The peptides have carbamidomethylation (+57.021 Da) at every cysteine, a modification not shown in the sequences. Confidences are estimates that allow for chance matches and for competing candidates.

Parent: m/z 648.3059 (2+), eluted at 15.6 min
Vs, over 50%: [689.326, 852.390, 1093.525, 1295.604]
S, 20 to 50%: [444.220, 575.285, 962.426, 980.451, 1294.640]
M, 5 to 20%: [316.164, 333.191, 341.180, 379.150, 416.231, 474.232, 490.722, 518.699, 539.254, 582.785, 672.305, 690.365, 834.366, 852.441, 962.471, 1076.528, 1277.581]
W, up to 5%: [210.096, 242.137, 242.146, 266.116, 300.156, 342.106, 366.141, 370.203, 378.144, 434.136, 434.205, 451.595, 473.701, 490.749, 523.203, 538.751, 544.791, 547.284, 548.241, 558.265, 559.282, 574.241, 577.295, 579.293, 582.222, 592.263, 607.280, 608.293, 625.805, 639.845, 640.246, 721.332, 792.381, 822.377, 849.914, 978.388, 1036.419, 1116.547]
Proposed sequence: MALQYNTNQGR 99%
Error: -8.9 ppm | Explained intensity: 71% | Bonds covered: 7 of 10 | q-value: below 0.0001 | Residues whose order the peaks leave open: N8-R11
Fragment annotation: internal LQ = 242.146, b3 = 316.164, a4 = 416.231, b4 = 444.220, y4 = 474.232, y8++ = 490.722, y9-NH3++ = 538.751, y5-NH3 = 558.265, y5 = 575.285, a5 = 579.293, y10++ = 582.785, b5 = 607.280, y6-NH3 = 672.305, y6 = 689.326, b6 = 721.332, b7 = 822.377, y7-H2O = 834.366, y7 = 852.390, y8-H2O = 962.426, y8 = 980.451, y9-NH3 = 1076.528, y9 = 1093.525, precursor = 1295.604

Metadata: Peptides were produced with trypsin as the protease.